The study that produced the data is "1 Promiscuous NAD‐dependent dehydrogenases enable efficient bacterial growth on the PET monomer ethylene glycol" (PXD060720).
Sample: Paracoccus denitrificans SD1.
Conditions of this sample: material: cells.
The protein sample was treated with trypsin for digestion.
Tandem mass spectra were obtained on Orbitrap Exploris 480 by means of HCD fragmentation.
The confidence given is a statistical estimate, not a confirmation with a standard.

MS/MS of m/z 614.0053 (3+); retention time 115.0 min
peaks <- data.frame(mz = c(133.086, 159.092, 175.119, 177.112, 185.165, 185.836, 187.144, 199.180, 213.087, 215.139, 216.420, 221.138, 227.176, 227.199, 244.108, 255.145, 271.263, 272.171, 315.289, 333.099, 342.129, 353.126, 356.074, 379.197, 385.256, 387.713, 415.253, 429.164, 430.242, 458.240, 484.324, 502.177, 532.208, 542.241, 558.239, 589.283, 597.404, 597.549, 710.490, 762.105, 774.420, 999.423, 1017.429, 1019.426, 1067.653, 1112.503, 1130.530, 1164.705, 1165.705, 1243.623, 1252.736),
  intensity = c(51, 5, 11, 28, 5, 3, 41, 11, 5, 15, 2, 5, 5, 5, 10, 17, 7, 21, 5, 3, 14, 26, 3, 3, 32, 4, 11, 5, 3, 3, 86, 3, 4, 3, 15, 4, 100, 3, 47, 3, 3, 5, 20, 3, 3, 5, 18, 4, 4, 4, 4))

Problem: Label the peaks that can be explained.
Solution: y1 175.119, y2 272.171, y3 385.256, y4 484.324, y5 597.404, y6 710.490, y9 1067.653, y10 1164.705, b2 215.139, b4 458.240, b5 589.283, b9 1017.429, b10 1130.530, b11 1243.623, y2-NH3 255.145, b9-H2O 999.423, b10-H2O 1112.503, a2 187.144, a4 430.242, LL-CO internal 199.180, PD internal 213.087, LL internal 227.176, GW internal 244.108, PDE internal 342.129, SPDE internal 429.164, Imm-W 159.092, y10 iso1 1165.705

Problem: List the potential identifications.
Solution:
1. TLGWMSPDELLLVLPR, very high